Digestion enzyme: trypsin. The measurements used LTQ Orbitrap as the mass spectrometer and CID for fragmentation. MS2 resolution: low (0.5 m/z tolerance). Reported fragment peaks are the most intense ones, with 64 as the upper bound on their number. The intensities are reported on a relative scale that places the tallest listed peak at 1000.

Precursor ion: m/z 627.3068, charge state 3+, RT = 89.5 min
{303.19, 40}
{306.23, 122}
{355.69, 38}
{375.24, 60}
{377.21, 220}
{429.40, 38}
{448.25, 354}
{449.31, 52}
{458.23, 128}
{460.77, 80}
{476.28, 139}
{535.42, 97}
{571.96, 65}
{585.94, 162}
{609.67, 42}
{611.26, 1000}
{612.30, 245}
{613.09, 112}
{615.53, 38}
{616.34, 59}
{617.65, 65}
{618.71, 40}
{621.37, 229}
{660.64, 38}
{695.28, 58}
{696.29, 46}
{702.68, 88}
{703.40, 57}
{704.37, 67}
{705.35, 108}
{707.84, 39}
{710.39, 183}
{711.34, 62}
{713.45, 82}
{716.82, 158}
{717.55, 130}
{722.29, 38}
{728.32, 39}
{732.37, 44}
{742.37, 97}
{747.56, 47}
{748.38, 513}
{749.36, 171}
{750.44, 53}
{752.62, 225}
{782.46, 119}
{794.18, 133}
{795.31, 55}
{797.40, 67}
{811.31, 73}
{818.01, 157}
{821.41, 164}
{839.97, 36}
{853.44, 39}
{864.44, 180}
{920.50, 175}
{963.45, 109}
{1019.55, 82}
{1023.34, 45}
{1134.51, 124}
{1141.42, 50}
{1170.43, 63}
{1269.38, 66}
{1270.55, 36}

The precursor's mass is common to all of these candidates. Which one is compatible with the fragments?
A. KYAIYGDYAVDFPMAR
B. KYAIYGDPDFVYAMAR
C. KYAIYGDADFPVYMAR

Best fit: B
The counts of b and y ions that match are 12 for A, 22 for B and 11 for C.

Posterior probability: 99%
What each peak is:
306.23  y5++
355.69  y6++
377.21  y3
429.40  y7++
448.25  y4
449.31  y4 M+1
458.23  b4-H2O
476.28  b4
535.42  y9++
585.94  b10++
611.26  y5
612.30  y5 M+1
702.68  y12++
707.84  b12-H2O++
710.39  y6
711.34  y6 M+1
716.82  b12++
752.62  b13++
811.31  b7
818.01  b14++
853.44  b15++
1023.34  b9
1170.43  b10